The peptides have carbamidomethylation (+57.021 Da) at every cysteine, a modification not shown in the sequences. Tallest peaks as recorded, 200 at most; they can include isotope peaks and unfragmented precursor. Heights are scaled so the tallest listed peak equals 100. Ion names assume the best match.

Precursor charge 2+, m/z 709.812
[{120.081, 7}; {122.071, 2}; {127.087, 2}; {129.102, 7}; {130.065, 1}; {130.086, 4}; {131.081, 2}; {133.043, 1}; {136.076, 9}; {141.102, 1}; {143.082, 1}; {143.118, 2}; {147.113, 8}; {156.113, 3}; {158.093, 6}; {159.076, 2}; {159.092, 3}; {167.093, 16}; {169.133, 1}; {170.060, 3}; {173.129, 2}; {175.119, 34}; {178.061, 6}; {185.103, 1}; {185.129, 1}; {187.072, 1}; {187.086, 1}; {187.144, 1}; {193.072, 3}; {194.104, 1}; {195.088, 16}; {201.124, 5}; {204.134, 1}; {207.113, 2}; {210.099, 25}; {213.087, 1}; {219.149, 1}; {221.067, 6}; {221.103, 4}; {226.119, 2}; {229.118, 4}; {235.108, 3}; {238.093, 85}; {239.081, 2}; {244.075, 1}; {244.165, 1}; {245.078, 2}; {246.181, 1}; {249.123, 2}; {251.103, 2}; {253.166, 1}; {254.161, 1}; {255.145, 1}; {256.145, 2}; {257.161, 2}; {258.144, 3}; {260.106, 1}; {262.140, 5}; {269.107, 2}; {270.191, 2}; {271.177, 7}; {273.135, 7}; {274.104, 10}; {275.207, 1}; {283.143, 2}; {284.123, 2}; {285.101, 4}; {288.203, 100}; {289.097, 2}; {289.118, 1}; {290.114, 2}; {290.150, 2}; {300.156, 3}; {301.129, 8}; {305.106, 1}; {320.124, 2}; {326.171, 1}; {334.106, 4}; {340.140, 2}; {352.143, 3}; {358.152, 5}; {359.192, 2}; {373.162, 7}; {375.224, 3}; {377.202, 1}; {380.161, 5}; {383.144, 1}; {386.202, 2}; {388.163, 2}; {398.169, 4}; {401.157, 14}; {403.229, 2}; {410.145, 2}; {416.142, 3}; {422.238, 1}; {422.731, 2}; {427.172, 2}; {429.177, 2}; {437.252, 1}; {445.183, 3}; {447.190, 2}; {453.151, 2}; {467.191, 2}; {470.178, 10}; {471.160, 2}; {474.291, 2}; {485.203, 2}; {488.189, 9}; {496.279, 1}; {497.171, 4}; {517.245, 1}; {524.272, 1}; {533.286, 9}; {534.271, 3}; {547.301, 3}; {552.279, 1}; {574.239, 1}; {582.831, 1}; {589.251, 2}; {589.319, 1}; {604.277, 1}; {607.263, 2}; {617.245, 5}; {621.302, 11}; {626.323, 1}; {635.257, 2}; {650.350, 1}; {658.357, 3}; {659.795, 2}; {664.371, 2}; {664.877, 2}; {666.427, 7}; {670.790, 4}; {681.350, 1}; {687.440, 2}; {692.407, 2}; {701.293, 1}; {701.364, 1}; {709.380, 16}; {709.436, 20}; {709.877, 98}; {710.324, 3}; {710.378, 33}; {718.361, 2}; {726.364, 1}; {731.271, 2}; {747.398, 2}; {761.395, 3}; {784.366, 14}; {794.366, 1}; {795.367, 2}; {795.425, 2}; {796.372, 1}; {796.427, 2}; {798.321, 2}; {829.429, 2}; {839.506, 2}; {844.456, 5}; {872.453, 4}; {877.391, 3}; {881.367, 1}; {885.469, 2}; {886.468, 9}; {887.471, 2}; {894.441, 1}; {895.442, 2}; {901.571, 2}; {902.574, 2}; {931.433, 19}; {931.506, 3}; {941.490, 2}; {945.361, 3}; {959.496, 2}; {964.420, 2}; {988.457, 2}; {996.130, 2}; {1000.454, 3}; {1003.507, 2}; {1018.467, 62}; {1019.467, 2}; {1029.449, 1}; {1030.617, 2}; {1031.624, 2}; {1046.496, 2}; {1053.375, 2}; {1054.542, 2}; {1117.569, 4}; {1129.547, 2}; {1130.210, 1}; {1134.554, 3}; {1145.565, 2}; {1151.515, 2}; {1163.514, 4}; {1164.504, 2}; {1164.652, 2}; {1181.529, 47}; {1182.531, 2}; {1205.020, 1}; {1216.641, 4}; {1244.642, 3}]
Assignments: 175.119 (y1 +R), 288.203 (y2 +I), 403.229 (y3 +D), 534.271 (y4 +M), 621.302 (y5 +S), 784.366 (y6 +Y), 931.433 (y7 +F), 1018.467 (y8 +S), 1181.529 (y9 +Y), 659.795 (y10^2 +H), 238.093 (b2 +[Carbamyl]-GH), 401.157 (b3 +Y), 488.189 (b4 +S), 635.257 (b5 +F), 798.321 (b6 +Y), 158.093 (y1-17), 270.191 (y2-18), 271.177 (y2-17), 386.202 (y3-17), 517.245 (y4-17), 604.277 (y5-17), 1000.454 (y8-18), 1163.514 (y9-18), 383.144 (b3-18), 470.178 (b4-18), 617.245 (b5-18), 210.099 (a2), 373.162 (a3), 607.263 (a5), 701.293 (prec-17^2), 201.124 (int DI-28), 207.113 (int SF-28), 229.118 (int DI), 235.108 (int SF), 251.103 (int YS), 273.135 (int HY-28), 301.129 (int HY), 334.106 (int SMD), 380.161 (int YSF-18), 388.163 (int HYS), 398.169 (int YSF), 447.190 (int SMDI), 485.203 (int SFYS), 497.171 (int YSMD), 120.081 (immonium F), 136.076 (immonium Y), 1019.467 (y8 iso1), 1182.531 (y9 iso1)
Call: [Carbamyl]-GHYSFYSMDIR (confident, 99%)
PTMs: carbamylation on the N-terminus; Formula: C63H87N17O19S; Backbone bonds with an ion: 10 of 10; Source protein: Bactericidal permeability-increasing protein (BPI, P17213); Position in protein: 80-90; Observed mass: 1417.609 Da; Residues whose order the peaks leave open: none

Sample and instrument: Derived from Homo sapiens. The sample: clinical group: histologically normal; time: adult; material: CD4+ T cells; extract: basic reversed-phase peptide fractionation; method: basic reversed-phase fractionation, LTQ Orbitrap Elite; fraction: 11. Digestion of the proteins employed trypsin. Fragmentation = HCD.